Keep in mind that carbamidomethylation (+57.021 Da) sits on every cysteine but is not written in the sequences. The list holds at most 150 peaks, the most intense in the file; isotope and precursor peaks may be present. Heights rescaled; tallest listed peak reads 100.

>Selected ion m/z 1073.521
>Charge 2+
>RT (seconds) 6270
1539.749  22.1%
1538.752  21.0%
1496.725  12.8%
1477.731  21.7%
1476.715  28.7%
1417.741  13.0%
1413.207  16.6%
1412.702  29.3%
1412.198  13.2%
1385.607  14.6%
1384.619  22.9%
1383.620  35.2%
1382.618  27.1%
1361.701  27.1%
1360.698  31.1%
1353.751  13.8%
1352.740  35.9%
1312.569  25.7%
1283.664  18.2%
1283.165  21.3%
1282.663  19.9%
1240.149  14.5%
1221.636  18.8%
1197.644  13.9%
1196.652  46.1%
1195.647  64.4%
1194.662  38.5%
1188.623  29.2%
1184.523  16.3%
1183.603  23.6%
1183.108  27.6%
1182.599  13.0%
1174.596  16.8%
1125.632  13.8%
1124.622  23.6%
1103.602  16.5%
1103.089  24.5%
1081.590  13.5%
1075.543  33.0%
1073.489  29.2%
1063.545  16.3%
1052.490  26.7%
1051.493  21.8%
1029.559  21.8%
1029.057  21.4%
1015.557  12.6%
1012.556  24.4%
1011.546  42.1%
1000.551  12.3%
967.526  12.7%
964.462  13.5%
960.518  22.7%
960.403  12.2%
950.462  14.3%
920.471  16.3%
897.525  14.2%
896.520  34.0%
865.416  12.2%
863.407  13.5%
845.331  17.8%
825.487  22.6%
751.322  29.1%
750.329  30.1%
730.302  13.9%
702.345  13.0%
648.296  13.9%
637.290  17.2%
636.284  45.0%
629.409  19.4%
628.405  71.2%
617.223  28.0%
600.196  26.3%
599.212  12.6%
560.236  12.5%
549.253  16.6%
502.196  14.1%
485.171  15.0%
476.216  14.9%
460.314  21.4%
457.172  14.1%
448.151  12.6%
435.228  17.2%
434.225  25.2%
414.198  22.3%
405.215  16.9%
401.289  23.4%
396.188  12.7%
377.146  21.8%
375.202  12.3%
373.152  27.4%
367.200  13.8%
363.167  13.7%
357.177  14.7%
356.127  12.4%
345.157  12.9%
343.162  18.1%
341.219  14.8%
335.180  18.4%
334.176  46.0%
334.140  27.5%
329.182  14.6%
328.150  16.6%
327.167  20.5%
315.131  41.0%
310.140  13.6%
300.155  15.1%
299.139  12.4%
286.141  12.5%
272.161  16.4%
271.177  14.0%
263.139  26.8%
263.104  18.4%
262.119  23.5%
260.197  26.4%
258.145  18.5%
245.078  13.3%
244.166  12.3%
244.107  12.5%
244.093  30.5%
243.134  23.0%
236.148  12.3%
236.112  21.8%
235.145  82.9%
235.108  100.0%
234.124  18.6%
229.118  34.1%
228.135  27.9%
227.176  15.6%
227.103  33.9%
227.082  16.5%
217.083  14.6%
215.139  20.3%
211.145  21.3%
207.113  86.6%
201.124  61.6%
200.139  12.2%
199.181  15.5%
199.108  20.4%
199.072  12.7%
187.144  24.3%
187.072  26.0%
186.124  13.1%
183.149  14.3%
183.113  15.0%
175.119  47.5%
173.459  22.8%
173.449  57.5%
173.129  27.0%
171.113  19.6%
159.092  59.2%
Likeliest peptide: WGEEDIDIIDAGGM(ox)PASIIK
Estimated confidence: 90%
Modifications: oxidation on M14 | Formula: C94H148N22O33S | Monoisotopic mass: 2145.0300 Da | Share of listed intensity explained: 17% | Bond coverage: 12 of 19 | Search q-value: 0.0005 | From protein: 3-oxoacid CoA-transferase, B subunit (dxnH, D5RDY6) | Residues: 61-80 | Protein's organism: Fusobacterium nucleatum | Measured neutral mass: 2145.027 Da | Stretches of unproven order: W1-G2, A11-M14, P15-A16, S17-I18, I19-K20
Fragment ions:
y2	260.197
y4	460.314
y6	628.405
y10	960.518
y11	1075.543
y12	1188.623
b2	244.107
b3	373.152
b4	502.196
b5	617.223
b6	730.302
b7	845.331
y9-64	825.487
y10-64	896.520
y11-64	1011.546
y14-64	1352.740
b5-18	599.212
a3	345.157
imm(W)	159.092
y6 13C	629.409
y10-64 13C	897.525
y11-64 13C	1012.556
y14-64 13C	1353.751
Another precursor seems to contribute: SFVAGADIAEMSTLNSDEGTK/2 at m/z 1072.00, with b2 235.108, b3 334.176, b4 405.215, y4 434.225, y5 549.253, y6 636.284, b7 648.296, y7 750.329, y8 863.407, y9 964.462, y10 1051.493, y13 1382.618

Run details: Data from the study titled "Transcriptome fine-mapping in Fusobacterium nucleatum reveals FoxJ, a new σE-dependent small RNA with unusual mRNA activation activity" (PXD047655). The sample analysed here came from Fusobacterium nucleatum subsp. nucleatum ATCC 23726. Sample details: strain: ATCC 23726; material: cells; genome: NZ_CP028109.1. The proteins underwent trypsin digestion. How were the spectra acquired? On Orbitrap Fusion, using HCD.